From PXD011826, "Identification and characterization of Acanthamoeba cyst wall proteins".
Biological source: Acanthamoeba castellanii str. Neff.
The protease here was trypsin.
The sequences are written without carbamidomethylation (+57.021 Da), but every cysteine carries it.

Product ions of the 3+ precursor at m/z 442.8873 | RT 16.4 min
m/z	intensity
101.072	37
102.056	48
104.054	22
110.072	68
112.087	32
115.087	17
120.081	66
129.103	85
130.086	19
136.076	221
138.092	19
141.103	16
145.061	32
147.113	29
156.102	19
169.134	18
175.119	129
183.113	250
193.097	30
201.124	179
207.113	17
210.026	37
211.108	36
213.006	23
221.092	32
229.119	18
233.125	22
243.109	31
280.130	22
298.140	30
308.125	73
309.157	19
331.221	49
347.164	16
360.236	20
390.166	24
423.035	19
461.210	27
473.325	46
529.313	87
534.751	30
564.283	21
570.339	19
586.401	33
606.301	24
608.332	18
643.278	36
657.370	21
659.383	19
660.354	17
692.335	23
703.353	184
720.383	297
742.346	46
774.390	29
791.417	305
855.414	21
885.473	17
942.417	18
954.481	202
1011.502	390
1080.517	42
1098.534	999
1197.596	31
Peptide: EVSGYAPYERR
Match probability: 99%
Calculated monoisotopic mass: 1325.6364 Da | Precursor error: +2.8 ppm | Share of listed intensity explained: 71% | Bonds covered: 8 of 10 | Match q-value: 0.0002 | Protein match: 60S ribosomal protein L36 (ACA1_088670, L8GUM9) | Taxon: Acanthamoeba castellanii | Observed mass: 1325.640 Da | Residues the ladder does not order: P7-E9
Fragment annotation: 175.119 = y(1) | 331.221 = y(2) | 720.383 = y(5) | 791.417 = y(6) | 954.481 = y(7) | 1011.502 = y(8) | 1098.534 = y(9) | 1197.596 = y(10) | 229.119 = b(2) | 606.301 = y(4)-NH3 | 703.353 = y(5)-NH3 | 774.390 = y(6)-NH3 | 1080.517 = y(9)-H2O | 211.108 = b(2)-H2O | 298.140 = b(3)-H2O | 102.056 = a(1) | 201.124 = a(2) | 145.061 = int(SG) | 193.097 = int(GY-CO) | 221.092 = int(GY) | 308.125 = int(SGY) | 390.166 = int(PYE) | 112.087 = Imm-R-NH3 | 136.076 = Imm-Y